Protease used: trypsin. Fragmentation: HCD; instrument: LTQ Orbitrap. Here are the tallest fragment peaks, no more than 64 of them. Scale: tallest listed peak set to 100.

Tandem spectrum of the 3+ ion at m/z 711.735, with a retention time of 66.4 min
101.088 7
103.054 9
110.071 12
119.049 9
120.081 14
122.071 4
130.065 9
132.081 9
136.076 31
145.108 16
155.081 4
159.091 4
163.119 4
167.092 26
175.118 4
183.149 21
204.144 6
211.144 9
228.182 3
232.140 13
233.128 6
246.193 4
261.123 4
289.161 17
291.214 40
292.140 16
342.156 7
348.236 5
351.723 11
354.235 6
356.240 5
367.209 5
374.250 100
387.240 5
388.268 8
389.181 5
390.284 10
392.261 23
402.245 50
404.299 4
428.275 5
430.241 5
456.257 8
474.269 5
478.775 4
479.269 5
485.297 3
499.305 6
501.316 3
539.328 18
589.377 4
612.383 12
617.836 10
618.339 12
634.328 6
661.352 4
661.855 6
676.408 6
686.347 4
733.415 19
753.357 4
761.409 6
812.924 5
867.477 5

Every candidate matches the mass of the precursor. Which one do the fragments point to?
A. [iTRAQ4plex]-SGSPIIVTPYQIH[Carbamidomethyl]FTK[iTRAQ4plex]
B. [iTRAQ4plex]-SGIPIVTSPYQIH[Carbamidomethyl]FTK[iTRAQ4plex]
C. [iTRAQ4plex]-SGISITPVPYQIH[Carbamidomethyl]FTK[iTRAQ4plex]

It is B, [iTRAQ4plex]-SGIPIVTSPYQIH[Carbamidomethyl]FTK[iTRAQ4plex].

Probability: 90%
Ions assigned: 110.071 (H immonium) | 120.081 (F immonium) | 136.076 (Y immonium) | 145.108 (intact tag) | 183.149 (internal IP-CO) | 204.144 (a1+) | 211.144 (internal IP) | 232.140 (b1+) | 233.128 (internal PY-CO) | 261.123 (internal PY) | 289.161 (b2+) | 291.214 (y1+) | 342.156 (internal H[Carbamidomethyl]F) | 367.209 (y4++) | 374.250 (a3+) | 389.181 (internal PYQ) | 392.261 (y2+) | 402.245 (b3+) | 478.775 (y6-H2O++) | 479.269 (y6-NH3++) | 539.328 (y3+) | 612.383 (b5+) | 617.836 (y8++) | 618.339 (y8++ isotope) | 661.352 (y9++) | 661.855 (y9++ isotope) | 733.415 (y4+) | 761.409 (y11++)